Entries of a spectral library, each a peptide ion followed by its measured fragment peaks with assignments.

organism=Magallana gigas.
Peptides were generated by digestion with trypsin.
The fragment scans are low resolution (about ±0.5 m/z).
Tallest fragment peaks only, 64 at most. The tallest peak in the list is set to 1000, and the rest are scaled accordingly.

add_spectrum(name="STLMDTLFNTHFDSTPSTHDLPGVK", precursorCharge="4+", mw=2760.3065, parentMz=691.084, ions={284.15: (82, "b3-H2O"), 302.23: (24, "b3"), 525.86: 31, 548.31: (25, "b5"), 575.25: 20, 580.40: 33, 613.16: 26, 615.69: 26, 618.41: (116, "y17^3"), 619.18: 33, 628.36: (22, "y6"), 631.09: 34, 639.96: 114, 643.88: 51, 644.48: 257, 661.36: 42, 665.28: 29, 667.59: (344, "y18^3"), 668.33: 31, 669.47: 22, 670.47: 24, 671.73: 34, 673.40: 27, 675.16: 44, 675.85: 55, 678.02: 56, 679.24: 172, 680.02: 50, 680.77: 28, 682.30: 226, 703.42: 25, 705.18: (89, "b12^2 or y19^3"), 705.81: 21, 727.36: 21, 733.33: 30, 738.90: (225, "y20^3"), 739.87: 23, 744.43: 31, 762.15: 29, 765.18: 30, 767.38: 27, 771.02: 104, 771.88: 54, 777.39: (1000, "y21^3"), 806.52: 23, 814.75: 110, 815.56: 48, 816.25: 27, 819.70: 25, 820.67: (379, "b22^3"), 821.38: 932, 829.40: 30, 838.72: 38, 852.72: 74, 853.73: 23, 857.96: 48, 858.77: (896, "y23^3"), 859.90: 54, 862.48: 32, 878.63: 33, 885.51: 24, 922.15: 24, 1000.62: (35, "y18^2"), 1021.57: 24})
Confidence in the match: 99%

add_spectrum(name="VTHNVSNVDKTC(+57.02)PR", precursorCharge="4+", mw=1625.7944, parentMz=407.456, ions={253.84: 30, 262.31: 243, 276.30: 53, 285.34: 40, 296.94: 75, 305.74: 150, 306.35: 38, 310.93: 73, 319.81: (149, "b6^2"), 331.01: 68, 334.43: 38, 354.01: 56, 359.72: (84, "y9^3 or b10-H2O^3"), 363.08: 42, 368.49: 39, 376.75: 44, 377.47: 28, 378.70: 54, 379.95: 51, 385.94: 34, 386.91: 28, 388.97: (374, "y6^2"), 390.18: 105, 391.47: 50, 392.49: 65, 394.45: 48, 395.13: 133, 396.28: 101, 397.01: 41, 398.25: 181, 398.95: 378, 399.99: 227, 401.18: 61, 422.32: 30, 424.30: 36, 438.37: (326, "y7^2"), 439.34: 34, 452.21: (51, "b4"), 461.36: 51, 462.75: 85, 467.00: 77, 470.66: 118, 475.25: 32, 476.49: (97, "y12^3"), 479.35: 37, 486.61: 71, 487.32: 30, 495.39: (1000, "y8^2"), 496.27: 98, 498.55: 80, 503.77: 36, 504.44: 286, 507.52: 54, 510.08: (590, "y13^3"), 513.33: 129, 521.27: 51, 529.50: 64, 530.33: 96, 533.31: 35, 538.85: (461, "y9^2"), 539.79: 82, 551.22: (53, "b5"), 552.23: 39, 752.33: (29, "b7")})
Confidence in the match: 99%